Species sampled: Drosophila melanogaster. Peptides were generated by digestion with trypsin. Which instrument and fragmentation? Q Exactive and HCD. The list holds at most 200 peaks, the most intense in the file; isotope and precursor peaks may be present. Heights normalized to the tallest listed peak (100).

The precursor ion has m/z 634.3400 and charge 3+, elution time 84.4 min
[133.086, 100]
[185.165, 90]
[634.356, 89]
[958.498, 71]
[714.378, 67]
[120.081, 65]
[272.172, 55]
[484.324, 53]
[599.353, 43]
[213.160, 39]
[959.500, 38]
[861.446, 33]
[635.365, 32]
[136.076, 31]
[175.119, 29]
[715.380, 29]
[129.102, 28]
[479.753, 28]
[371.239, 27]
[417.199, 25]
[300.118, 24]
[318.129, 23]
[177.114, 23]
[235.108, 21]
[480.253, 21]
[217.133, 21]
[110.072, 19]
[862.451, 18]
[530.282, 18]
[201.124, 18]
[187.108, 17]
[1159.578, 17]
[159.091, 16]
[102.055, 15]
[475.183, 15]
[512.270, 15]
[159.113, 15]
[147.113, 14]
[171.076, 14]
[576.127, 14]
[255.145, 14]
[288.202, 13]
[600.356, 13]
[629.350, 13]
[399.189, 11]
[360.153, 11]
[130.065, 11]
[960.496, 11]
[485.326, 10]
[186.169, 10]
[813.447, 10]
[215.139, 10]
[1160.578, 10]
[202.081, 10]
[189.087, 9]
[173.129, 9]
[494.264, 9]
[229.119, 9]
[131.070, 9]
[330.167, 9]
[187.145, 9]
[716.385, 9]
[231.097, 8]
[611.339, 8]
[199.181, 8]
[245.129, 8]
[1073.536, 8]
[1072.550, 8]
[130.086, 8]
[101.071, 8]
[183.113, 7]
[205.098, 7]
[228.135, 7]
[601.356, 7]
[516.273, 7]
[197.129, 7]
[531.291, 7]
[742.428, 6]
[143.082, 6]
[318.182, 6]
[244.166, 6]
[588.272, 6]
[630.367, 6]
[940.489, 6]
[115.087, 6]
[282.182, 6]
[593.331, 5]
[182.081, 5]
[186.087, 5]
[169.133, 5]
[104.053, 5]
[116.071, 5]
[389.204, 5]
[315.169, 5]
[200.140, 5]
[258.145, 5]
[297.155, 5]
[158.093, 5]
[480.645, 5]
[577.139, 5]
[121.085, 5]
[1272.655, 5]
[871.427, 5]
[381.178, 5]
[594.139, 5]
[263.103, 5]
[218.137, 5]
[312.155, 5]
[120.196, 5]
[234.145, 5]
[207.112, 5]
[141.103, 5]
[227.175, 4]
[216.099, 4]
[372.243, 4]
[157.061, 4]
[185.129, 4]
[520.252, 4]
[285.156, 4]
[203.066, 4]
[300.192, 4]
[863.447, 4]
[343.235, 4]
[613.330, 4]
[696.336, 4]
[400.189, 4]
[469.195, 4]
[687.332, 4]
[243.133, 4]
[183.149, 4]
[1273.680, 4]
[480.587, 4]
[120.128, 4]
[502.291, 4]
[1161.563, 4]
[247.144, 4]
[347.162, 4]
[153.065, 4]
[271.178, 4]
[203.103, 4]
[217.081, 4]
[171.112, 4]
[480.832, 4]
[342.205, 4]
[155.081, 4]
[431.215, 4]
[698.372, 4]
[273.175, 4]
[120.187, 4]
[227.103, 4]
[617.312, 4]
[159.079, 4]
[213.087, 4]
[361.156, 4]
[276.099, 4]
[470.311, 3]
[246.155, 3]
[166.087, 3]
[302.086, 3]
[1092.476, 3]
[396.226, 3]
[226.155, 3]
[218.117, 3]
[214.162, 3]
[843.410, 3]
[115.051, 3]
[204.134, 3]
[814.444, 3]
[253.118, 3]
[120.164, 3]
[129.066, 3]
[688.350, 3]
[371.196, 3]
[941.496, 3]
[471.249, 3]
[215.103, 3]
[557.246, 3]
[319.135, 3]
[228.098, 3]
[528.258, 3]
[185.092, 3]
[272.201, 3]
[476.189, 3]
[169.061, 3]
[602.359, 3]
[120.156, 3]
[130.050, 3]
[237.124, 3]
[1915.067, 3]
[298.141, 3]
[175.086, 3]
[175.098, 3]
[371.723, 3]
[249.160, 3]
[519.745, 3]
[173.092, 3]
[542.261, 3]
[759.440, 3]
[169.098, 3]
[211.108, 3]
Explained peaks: 175.119 = y1, 272.172 = y2, 371.239 = y3, 484.324 = y4, 599.353 = y5, 714.378 = y6, 861.446 = y7, 958.498 = y8, 479.753 = y8(2+), 1072.550 = y9, 1159.578 = y10, 1272.655 = y11, 213.160 = b2, 300.192 = b3, 530.282 = b5, 629.350 = b6, 742.428 = b7, 158.093 = y1-17, 255.145 = y2-17, 940.489 = y8-18, 528.258 = y9-17(2+), 282.182 = b3-18, 512.270 = b5-18, 611.339 = b6-18, 185.165 = a2, 601.356 = a6, 159.113 = int. VS-28, 169.098 = int. VS-18, 169.133 = int. VP-28, 171.076 = int. ST-18, 173.129 = int. LS-28, 183.113 = int. LS-18, 187.108 = int. VS, 189.087 = int. ST, 197.129 = int. VP, 201.124 = int. LS, 202.081 = int. SN, 203.103 = int. TE-28, 211.108 = int. EV-18, 213.087 = int. TE-18, 217.133 = int. PF-28, 229.119 = int. EV, 231.097 = int. TE, 235.108 = int. FD-28, 245.129 = int. PF, 263.103 = int. FD, 297.155 = int. LSN-18, 300.118 = int. STE-18, 312.155 = int. TEV-18, 315.169 = int. LSN, 318.129 = int. STE, 330.167 = int. TEV, 342.205 = int. EVL, 360.153 = int. PFD, 417.199 = int. VSTE, 475.183 = int. PFDD, 687.332 = int. PFDDIV, 102.055 = imm(E), 120.081 = imm(F), 186.169 = a2 isotope, 214.162 = b2 isotope, 218.137 = int. PF-28 isotope, 273.175 = y2 isotope, 319.135 = int. STE isotope, 361.156 = int. PFD isotope, 372.243 = y3 isotope, 476.189 = int. PFDD isotope, 480.253 = y8(2+) isotope, 485.326 = y4 isotope, 600.356 = y5 isotope, 602.359 = a6 isotope, 715.380 = y6 isotope, 716.385 = y6 2nd isotope, 862.451 = y7 isotope, 863.447 = y7 2nd isotope, 941.496 = y8-18 isotope, 959.500 = y8 isotope, 960.496 = y8 2nd isotope, 1160.578 = y10 isotope
Candidate peptides:
1) IVSTEVLSNPFDDIVPR - 99%
Mass error: +2.1 ppm; Cleavages seen: 14 of 16; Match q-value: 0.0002; Order taken from the database: I1-V2, T4-E5